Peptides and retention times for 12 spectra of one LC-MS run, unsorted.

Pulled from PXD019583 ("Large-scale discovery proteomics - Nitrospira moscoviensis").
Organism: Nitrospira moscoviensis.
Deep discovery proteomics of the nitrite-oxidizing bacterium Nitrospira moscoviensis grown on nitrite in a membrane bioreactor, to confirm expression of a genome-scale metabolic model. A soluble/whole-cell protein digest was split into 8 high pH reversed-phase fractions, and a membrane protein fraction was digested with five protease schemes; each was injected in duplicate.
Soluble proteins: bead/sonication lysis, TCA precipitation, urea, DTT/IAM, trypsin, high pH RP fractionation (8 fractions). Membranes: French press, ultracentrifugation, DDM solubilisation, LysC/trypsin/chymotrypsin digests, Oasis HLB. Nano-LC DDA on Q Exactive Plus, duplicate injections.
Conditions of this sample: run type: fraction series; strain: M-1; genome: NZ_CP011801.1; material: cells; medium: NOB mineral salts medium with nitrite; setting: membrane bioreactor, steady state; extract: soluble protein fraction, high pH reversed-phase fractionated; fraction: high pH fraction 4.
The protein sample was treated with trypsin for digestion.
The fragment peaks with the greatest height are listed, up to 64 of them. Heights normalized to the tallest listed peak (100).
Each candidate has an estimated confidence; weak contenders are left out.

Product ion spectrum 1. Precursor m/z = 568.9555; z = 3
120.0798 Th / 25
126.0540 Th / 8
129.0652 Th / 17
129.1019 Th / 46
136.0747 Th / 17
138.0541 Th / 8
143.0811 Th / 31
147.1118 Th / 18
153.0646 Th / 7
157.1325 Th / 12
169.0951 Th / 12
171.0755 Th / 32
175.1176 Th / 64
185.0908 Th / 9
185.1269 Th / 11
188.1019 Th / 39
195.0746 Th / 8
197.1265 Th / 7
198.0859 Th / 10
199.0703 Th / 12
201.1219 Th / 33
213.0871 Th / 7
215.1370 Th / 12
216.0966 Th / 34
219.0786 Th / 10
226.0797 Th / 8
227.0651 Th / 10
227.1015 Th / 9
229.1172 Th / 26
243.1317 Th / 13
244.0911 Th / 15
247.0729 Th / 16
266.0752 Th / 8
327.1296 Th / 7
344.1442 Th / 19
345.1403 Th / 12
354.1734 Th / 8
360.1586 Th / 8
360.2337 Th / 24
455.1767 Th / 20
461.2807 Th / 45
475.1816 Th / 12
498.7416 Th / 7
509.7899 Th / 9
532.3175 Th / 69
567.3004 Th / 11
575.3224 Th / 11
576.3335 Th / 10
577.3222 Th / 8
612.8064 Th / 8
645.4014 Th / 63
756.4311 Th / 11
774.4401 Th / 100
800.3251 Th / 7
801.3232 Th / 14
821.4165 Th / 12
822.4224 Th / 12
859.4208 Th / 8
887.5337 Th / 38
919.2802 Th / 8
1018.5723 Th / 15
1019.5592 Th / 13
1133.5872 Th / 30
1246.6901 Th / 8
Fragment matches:
- 774.4401: y7+
- 532.3175: y5+
- 175.1176: y1+
- 645.4014: y6+
- 461.2807: y4+
- 188.1019: a2+
- 887.5337: y8+
- 216.0966: b2+
- 201.1219: internal DI-CO
- 1133.5872: y10+
- 229.1172: internal DI
- 360.2337: y3+
- 344.1442: internal DID
- 247.0729: internal DM
- 1018.5723: y9+
- 244.0911: internal QD
- 243.1317: internal IE
- 345.1403: internal TQD
- 475.1816: internal DIDM
- 199.0703: b2-NH3+
- 215.1370: internal IE-CO
- 157.1325: internal LA-CO
- 567.3004: y10++
- 185.1269: internal LA
- 756.4311: y7-H2O+
- 198.0859: b2-H2O+
- 219.0786: internal DM-CO
- 509.7899: y9++
- 1246.6901: y11+
- 360.1586: internal IDM
- 800.3251: b7-H2O+
- 327.1296: b3-NH3+
First choice: NTQDIDMIELATGKR
Match confidence: 0.99
tR = 62.8 min

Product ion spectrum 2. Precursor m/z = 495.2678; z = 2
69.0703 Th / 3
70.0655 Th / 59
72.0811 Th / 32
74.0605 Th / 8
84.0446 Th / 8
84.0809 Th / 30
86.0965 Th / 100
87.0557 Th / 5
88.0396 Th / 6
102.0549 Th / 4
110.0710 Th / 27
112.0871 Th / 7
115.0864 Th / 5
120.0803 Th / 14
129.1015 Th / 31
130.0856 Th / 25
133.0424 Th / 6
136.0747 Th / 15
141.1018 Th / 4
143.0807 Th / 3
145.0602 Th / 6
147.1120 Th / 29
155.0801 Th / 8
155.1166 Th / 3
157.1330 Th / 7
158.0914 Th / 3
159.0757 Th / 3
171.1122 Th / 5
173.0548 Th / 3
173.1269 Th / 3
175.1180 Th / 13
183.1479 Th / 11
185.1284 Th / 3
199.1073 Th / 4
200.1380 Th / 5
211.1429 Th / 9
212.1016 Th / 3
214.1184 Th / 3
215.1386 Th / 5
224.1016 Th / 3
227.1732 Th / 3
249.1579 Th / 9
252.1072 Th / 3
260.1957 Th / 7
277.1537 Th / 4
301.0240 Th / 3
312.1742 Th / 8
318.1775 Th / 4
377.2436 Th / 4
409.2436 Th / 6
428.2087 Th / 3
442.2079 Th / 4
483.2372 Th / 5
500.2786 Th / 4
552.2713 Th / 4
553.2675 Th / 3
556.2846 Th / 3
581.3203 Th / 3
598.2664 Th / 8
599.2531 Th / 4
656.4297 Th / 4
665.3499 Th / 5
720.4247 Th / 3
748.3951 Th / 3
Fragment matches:
- 86.0965: imm L/I
- 70.0655: imm P
- 129.1015: y1-H2O+
- 84.0809: imm K-NH3
- 147.1120: y1+
- 130.0856: y1-NH3+
- 260.1957: y2+
- 88.0396: a1+
- 409.2436: y7++
- 145.0602: a2+
- 377.2436: y7-CH4SO++
- 656.4297: y6-CH4SO+
- 173.0548: b2+
- 720.4247: y6+
First choice: DGPSM[Oxidation]LLIK
Match confidence: 0.95
tR = 44.0 min

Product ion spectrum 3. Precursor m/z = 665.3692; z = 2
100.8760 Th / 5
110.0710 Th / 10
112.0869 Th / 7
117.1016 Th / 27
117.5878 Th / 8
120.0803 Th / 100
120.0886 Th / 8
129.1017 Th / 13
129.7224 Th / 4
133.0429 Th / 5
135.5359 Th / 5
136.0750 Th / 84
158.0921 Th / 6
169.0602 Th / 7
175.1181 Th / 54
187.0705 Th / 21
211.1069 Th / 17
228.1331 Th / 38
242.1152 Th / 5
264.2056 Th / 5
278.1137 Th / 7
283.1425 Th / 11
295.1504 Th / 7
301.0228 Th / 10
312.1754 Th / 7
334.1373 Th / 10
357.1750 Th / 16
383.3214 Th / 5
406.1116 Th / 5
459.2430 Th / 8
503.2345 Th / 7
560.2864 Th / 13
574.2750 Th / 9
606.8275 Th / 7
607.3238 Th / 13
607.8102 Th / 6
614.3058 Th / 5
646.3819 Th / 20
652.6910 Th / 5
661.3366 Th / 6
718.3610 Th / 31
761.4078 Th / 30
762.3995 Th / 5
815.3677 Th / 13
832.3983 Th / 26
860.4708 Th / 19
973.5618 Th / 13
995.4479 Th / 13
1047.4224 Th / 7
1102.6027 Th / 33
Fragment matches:
- 175.1181: y1+
- 228.1331: b2+
- 1102.6027: y9+
- 761.4078: y6+
- 646.3819: y5+
- 860.4708: y7+
- 211.1069: b2-NH3+
- 357.1750: b3+
- 607.3238: y10-NH3++
- 973.5618: y8+
- 112.0869: imm R-NH3
- 606.8275: y10-H2O++
- 158.0921: y1-NH3+
First choice: VQELVDTLKER
Match confidence: 0.99
Further peaks fit a co-eluting peptide: EGFYNGTTFHR/2 at m/z 664.80, with b2+ 187.0705, y2+ 312.1754, b3+ 334.1373, y3+ 459.2430, y4+ 560.2864, y5+ 661.3366, y6+ 718.3610, y7+ 832.3983
tR = 38.5 min

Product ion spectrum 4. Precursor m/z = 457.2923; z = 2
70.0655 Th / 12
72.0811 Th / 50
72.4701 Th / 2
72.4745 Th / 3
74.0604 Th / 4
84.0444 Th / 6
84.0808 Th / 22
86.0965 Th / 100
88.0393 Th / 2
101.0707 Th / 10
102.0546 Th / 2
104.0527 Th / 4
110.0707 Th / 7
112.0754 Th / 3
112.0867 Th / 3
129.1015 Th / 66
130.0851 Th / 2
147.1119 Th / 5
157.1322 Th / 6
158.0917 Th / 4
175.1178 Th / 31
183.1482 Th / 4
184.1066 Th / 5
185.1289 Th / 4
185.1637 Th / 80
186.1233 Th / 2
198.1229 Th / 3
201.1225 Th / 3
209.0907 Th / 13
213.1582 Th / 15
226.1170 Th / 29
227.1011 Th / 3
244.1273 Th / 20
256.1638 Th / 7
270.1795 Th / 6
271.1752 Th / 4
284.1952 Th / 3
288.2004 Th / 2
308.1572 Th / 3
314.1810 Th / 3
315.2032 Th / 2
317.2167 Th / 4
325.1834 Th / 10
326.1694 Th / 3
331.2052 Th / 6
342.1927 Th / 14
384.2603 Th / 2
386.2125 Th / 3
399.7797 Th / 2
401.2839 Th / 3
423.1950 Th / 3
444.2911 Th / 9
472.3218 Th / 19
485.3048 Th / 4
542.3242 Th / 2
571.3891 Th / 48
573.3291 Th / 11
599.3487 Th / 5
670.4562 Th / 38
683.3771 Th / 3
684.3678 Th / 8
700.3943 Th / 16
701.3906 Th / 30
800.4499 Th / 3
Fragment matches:
- 86.0965: imm L/I
- 72.0811: imm V
- 571.3891: y5+
- 670.4562: y6+
- 175.1178: y1+
- 226.1170: b2-H2O+
- 84.0808: imm K-NH3
- 244.1273: b2+
- 472.3218: y4+
- 325.1834: b3-H2O+
- 157.1322: internal AL-CO
- 270.1795: internal VVA
- 185.1289: internal AL
- 271.1752: y2-NH3+
- 158.0917: y1-NH3+
- 227.1011: b2-NH3+
- 401.2839: y3+
- 326.1694: b3-NH3+
- 284.1952: internal VAL
- 112.0867: imm R-NH3
- 384.2603: y3-NH3+
- 315.2032: a3+
- 288.2004: y2+
- 399.7797: y7++
- 88.0393: a1+
First choice: DKVVALIR
Match confidence: 0.99
Further peaks fit a co-eluting peptide: LVTGGPAGLK/2 at m/z 456.78, with y1+ 147.1119, b2+ 213.1582, y3+ 317.2167, y5+ 485.3048, y6+ 542.3242, y7+ 599.3487, y8+ 700.3943
tR = 27.2 min

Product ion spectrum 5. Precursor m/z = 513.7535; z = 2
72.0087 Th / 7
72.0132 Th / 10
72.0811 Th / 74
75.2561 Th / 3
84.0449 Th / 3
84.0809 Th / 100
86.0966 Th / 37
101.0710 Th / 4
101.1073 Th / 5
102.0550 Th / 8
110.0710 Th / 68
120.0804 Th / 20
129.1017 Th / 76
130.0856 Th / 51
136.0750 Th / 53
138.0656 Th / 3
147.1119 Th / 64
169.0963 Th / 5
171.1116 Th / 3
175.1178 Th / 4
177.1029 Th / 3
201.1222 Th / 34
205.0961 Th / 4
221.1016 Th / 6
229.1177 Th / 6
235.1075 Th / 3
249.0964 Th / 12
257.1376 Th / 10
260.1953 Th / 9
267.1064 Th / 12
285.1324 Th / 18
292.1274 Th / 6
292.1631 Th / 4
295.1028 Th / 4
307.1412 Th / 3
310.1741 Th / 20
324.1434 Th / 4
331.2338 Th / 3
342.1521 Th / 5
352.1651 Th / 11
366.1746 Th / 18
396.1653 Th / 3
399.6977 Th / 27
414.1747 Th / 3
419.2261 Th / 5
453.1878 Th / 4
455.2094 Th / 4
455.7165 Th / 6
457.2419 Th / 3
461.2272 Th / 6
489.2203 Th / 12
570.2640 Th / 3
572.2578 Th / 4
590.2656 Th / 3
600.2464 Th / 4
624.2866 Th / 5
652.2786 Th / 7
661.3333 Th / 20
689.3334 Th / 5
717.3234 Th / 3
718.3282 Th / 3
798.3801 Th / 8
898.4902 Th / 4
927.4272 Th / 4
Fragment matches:
- 84.0809: imm K-NH3
- 129.1017: y1-H2O+
- 72.0811: imm V
- 110.0710: imm H
- 147.1119: y1+
- 136.0750: imm Y
- 130.0856: y1-NH3+
- 201.1222: a2+
- 399.6977: y6++
- 120.0804: imm F
- 310.1741: y2+
- 661.3333: y5+
- 366.1746: b3+
- 285.1324: internal HF
- 267.1064: internal EH
- 249.0964: internal EH-H2O
- 489.2203: internal HFGF
- 352.1651: internal FGF
- 257.1376: internal HF-CO
- 102.0550: imm E
- 229.1177: b2+
- 342.1521: internal HFG
- 101.1073: imm K
- 205.0961: internal FG
- 927.4272: y7+
- 455.2094: y7-H2O++
- 292.1631: y2-H2O+
- 570.2640: b5+
- 457.2419: y3+
- 396.1653: internal EHF-H2O
- 414.1747: internal EHF
- 177.1029: internal FG-CO
- 84.0449: imm E-H2O
First choice: VEHFGFYK
Match confidence: 0.99
tR = 34.6 min

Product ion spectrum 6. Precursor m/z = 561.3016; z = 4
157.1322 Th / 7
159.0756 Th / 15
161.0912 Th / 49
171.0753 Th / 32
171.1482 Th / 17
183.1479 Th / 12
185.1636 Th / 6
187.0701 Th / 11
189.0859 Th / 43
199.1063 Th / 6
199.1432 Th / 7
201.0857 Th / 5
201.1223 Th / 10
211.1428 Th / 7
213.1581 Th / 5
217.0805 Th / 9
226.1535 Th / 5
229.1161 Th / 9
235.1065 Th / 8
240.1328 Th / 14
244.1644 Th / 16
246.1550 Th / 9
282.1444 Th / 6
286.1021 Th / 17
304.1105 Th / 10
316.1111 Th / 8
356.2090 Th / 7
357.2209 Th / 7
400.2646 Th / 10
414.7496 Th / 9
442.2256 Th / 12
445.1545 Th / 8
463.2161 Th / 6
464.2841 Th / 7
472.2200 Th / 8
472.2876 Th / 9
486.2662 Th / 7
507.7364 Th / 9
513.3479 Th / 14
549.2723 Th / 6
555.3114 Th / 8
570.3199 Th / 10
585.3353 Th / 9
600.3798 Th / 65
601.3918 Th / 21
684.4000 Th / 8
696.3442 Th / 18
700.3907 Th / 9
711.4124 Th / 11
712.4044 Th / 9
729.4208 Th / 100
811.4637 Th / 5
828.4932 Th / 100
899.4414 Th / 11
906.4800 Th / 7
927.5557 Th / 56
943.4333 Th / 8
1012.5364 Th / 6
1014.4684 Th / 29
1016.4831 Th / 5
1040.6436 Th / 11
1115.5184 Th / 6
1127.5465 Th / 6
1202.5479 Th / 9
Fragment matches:
- 729.4208: y6+
- 828.4932: y7+
- 600.3798: y5+
- 927.5557: y8+
- 161.0912: a2+
- 189.0859: b2+
- 171.0753: b2-H2O+
- 286.1021: b3-H2O+
- 171.1482: internal VV-CO
- 244.1644: y2+
- 159.0756: internal DA-CO
- 513.3479: y4+
- 442.2256: internal PTTAA
- 187.0701: internal DA
- 1040.6436: y9+
- 711.4124: y6-H2O+
- 201.1223: internal SL
- 400.2646: y3+
- 304.1105: b3+
- 217.0805: internal TD
- 229.1161: internal VE
- 1202.5479: b12+
- 414.7496: y7++
- 684.4000: y13-NH3++
- 316.1111: internal DAE
- 555.3114: internal PTTAAI
- 445.1545: internal DAEE
- 357.2209: internal SLR
- 464.2841: y8++
- 486.2662: internal ESLR
- 356.2090: y6-H2O++
- 199.1432: internal VV
- 185.1636: internal IV-CO
- 199.1063: internal PT
- 213.1581: internal IV
- 226.1535: y2-H2O+
- 201.0857: internal AE
- 811.4637: y7-NH3+
First choice: STDAEEKPTTAAIVVESLRPK
Match confidence: 0.99
tR = 57.4 min

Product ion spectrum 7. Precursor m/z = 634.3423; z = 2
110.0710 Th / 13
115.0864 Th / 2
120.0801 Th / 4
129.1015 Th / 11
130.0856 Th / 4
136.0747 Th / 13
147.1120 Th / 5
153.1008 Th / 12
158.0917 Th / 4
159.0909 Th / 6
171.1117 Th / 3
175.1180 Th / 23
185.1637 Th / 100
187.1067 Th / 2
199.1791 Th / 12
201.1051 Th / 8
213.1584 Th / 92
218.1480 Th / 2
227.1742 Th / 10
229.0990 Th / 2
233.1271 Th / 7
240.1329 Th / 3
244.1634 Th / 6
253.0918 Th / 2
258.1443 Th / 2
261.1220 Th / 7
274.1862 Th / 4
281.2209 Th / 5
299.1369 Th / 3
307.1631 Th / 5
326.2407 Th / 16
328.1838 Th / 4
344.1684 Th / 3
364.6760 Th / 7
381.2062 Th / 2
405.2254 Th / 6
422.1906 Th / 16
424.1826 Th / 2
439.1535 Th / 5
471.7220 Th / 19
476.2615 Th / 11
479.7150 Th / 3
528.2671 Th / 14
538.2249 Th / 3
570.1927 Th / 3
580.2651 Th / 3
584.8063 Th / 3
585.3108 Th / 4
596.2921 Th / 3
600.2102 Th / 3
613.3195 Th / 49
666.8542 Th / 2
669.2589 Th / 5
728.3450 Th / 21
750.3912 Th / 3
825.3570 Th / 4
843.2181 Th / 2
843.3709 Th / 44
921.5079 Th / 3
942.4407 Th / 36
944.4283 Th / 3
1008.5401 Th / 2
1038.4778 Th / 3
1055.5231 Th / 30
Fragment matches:
- 185.1637: a2+
- 213.1584: b2+
- 613.3195: y5+
- 843.3709: y7+
- 942.4407: y8+
- 1055.5231: y9+
- 175.1180: y1+
- 728.3450: y6+
- 471.7220: y8++
- 326.2407: b3+
- 422.1906: y7++
- 528.2671: y9++
- 110.0710: imm H
- 199.1791: internal LL-CO
- 476.2615: y4+
- 227.1742: internal LL
- 364.6760: y6++
- 405.2254: y3+
- 307.1631: y5++
- 439.1535: internal DDHA
- 158.0917: y1-NH3+
- 274.1862: y2+
- 825.3570: y7-H2O+
- 328.1838: internal LVD
- 585.3108: y10++ 13C
- 584.8063: y10++
- 596.2921: y5-NH3+
- 253.0918: internal DH
First choice: VLLVDDHAMVR
Match confidence: 0.99
tR = 44.5 min

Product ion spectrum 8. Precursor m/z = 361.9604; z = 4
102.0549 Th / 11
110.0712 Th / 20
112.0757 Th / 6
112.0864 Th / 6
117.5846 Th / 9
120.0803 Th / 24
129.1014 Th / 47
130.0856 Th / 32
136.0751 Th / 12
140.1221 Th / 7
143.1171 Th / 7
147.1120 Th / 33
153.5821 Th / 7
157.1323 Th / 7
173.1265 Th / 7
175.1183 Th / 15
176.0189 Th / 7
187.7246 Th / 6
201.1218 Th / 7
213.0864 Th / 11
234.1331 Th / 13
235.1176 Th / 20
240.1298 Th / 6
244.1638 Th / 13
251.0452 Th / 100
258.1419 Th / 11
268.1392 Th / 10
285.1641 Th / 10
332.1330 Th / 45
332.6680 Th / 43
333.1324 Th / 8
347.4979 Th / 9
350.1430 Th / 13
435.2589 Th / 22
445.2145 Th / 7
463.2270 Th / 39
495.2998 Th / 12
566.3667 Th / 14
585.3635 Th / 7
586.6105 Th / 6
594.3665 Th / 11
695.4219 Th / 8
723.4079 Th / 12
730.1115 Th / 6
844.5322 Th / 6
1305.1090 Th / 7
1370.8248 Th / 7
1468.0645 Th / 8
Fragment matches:
- 129.1014: y1-H2O+
- 332.1330: b3-H2O+
- 463.2270: b4+
- 147.1120: y1+
- 130.0856: y1-NH3+
- 435.2589: y7++
- 235.1176: b2+
- 110.0712: imm H
- 350.1430: b3+
- 495.2998: internal IQRP
- 723.4079: internal PDLIQR
- 258.1419: y2-H2O+
- 102.0549: imm E
- 445.2145: b4-H2O+
- 112.0864: imm R-NH3
First choice: HPDLIQRPIVEK
Match confidence: 0.99
tR = 32.7 min

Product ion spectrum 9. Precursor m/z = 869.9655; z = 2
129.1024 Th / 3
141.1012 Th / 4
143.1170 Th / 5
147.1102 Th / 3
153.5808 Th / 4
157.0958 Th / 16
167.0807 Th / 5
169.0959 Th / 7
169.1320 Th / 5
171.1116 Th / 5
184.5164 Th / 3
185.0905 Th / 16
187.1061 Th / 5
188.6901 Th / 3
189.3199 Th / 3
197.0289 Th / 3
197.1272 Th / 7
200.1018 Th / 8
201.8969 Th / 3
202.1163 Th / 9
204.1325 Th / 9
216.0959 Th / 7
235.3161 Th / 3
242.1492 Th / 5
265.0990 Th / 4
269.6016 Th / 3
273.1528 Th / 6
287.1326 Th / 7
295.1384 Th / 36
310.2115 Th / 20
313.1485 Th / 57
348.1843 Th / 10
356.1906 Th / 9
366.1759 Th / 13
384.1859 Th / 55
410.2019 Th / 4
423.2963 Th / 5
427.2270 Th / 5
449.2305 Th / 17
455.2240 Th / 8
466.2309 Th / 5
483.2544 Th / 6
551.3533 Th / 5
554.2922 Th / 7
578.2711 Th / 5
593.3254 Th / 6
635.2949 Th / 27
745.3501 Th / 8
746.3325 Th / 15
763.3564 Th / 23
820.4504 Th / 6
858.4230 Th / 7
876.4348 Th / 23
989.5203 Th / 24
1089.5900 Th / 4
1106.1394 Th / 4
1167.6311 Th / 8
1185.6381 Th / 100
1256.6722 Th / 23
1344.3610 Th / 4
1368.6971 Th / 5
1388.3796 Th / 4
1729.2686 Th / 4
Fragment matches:
- 1185.6381: y12+
- 313.1485: internal PSQ
- 384.1859: internal APSQ
- 295.1384: internal PSQ-H2O
- 635.2949: y7+
- 989.5203: y10+
- 763.3564: y8+
- 876.4348: y9+
- 1256.6722: y13+
- 310.2115: internal PVL
- 449.2305: y5+
- 185.0905: internal PS
- 157.0958: internal PS-CO
- 746.3325: y8-NH3+
- 348.1843: y4+
- 204.1325: y2+
- 745.3501: y8-H2O+
- 200.1018: internal QA
- 1167.6311: y12-H2O+
- 216.0959: internal SQ
- 287.1326: internal SQA
- 554.2922: b6+
- 169.0959: internal AP
- 197.1272: internal PV
- 858.4230: y9-H2O+
- 593.3254: y12++
- 483.2544: b5+
- 273.1528: y3-H2O+
- 169.1320: internal PV-CO
- 423.2963: internal PVLI
- 466.2309: b5-NH3+
- 171.1116: b2+
- 143.1170: a2+
- 578.2711: y6+
- 167.0807: internal PS-H2O
- 187.1061: y2-NH3+
- 242.1492: internal IQ
- 551.3533: internal PVLIQ
- 141.1012: internal AP-CO
- 147.1102: y1+
- 129.1024: y1-H2O+
First choice: VAPSQAPVLIQGETGSGK
Match confidence: 0.99
tR = 45.8 min

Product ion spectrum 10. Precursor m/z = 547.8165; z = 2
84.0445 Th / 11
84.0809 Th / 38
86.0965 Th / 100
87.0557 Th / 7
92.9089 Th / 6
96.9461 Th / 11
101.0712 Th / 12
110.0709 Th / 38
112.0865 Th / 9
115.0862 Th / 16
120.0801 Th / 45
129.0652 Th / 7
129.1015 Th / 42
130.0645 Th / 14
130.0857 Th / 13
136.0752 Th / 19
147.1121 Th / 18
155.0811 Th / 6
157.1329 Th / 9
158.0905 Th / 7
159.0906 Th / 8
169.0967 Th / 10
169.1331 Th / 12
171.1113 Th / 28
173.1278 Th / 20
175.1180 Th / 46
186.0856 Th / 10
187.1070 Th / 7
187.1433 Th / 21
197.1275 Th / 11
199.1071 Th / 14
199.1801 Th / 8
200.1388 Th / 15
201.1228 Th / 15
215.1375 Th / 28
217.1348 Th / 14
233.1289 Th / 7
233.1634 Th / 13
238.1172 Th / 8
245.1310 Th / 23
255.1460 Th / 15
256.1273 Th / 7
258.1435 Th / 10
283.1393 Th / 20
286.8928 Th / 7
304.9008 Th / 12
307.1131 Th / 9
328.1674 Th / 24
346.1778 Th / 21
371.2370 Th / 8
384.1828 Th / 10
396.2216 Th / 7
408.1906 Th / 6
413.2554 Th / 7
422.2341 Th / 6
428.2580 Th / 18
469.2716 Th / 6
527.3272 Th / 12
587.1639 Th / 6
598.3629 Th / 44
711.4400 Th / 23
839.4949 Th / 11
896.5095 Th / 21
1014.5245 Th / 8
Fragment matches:
- 86.0965: imm L/I
- 175.1180: y1+
- 598.3629: y6+
- 171.1113: a2+
- 711.4400: y7+
- 283.1393: internal PGQ
- 428.2580: y4+
- 199.1071: b2+
- 101.0712: imm Q
- 527.3272: y5+
- 839.4949: y8+
- 84.0445: imm Q-NH3
- 384.1828: b4+
- 112.0865: imm R-NH3
- 371.2370: y3+
- 238.1172: b3-H2O+
- 256.1273: b3+
- 396.2216: internal PGQI
- 158.0905: y1-NH3+
First choice: TPGQIAVGPVR
Match confidence: 0.99
tR = 35.2 min

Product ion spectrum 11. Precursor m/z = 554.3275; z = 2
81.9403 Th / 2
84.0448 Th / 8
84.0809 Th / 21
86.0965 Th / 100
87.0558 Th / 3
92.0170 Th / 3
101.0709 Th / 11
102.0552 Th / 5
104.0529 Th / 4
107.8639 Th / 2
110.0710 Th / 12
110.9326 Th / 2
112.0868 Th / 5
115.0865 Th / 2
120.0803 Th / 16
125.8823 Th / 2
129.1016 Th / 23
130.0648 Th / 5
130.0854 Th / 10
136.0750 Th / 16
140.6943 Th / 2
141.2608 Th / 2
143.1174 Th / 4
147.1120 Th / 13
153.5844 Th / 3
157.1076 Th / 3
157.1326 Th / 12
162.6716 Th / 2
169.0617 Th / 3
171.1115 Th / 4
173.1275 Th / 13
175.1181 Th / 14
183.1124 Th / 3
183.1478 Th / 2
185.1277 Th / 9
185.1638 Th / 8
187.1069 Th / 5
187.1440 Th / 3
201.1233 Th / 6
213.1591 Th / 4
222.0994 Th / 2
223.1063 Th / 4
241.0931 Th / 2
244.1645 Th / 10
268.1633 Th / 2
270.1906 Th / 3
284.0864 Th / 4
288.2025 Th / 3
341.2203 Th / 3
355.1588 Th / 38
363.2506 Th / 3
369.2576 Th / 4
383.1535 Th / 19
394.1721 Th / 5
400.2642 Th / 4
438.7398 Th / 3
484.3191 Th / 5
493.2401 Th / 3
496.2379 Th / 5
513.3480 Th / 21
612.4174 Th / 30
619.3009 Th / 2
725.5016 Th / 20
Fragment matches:
- 86.0965: imm L/I
- 355.1588: a4+
- 612.4174: y5+
- 129.1016: y1-H2O+
- 513.3480: y4+
- 84.0809: imm K-NH3
- 725.5016: y6+
- 383.1535: b4+
- 147.1120: y1+
- 101.0709: imm Q
- 244.1645: y2+
- 130.0854: y1-NH3+
- 84.0448: a1+
- 185.1638: internal VL-CO
- 496.2379: b5+
- 112.0868: imm R-NH3
- 400.2642: y3+
- 369.2576: internal VLR
- 284.0864: b3+
- 213.1591: internal VL
- 270.1906: internal LR
- 169.0617: b2+
- 363.2506: y6++
First choice: [Gln->pyro-Glu]-QGDVLVLRPK
Match confidence: 0.99
tR = 49.6 min

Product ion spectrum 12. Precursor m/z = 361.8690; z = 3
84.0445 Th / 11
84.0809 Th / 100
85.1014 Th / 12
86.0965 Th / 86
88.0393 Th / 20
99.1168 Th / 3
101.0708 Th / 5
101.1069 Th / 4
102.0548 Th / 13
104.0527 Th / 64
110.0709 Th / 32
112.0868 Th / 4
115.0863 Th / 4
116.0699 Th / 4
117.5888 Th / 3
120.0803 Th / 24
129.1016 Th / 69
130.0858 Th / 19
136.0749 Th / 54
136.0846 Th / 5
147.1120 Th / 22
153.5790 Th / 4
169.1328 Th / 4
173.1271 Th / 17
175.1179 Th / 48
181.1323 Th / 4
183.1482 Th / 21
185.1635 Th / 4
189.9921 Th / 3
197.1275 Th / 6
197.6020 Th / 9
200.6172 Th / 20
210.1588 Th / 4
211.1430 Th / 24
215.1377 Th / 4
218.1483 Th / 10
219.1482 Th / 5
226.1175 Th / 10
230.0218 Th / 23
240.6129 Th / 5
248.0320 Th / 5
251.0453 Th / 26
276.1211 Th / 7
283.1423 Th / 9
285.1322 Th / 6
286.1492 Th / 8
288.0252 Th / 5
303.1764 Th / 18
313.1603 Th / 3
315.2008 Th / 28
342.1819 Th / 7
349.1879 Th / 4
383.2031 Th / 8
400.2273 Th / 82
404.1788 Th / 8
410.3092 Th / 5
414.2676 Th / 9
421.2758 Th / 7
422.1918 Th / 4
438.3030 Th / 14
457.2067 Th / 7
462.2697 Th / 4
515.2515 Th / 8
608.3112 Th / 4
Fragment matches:
- 84.0809: imm K-NH3
- 86.0965: imm L/I
- 400.2273: y3+
- 104.0527: imm M
- 175.1179: y1+
- 211.1430: b2-NH3+
- 200.6172: y3++
- 88.0393: imm D
- 303.1764: y2+
- 438.3030: b4+
- 84.0445: imm Q-NH3
- 515.2515: y4+
- 286.1492: y2-NH3+
- 383.2031: y3-NH3+
- 457.2067: internal PLMD
- 342.1819: internal PLM
- 421.2758: b4-NH3+
- 410.3092: a4+
- 101.0708: imm Q
- 210.1588: b2-H2O+
- 101.1069: a1+
- 112.0868: imm R-NH3
First choice: KVPLMDPQR
Match confidence: 0.99
tR = 23.5 min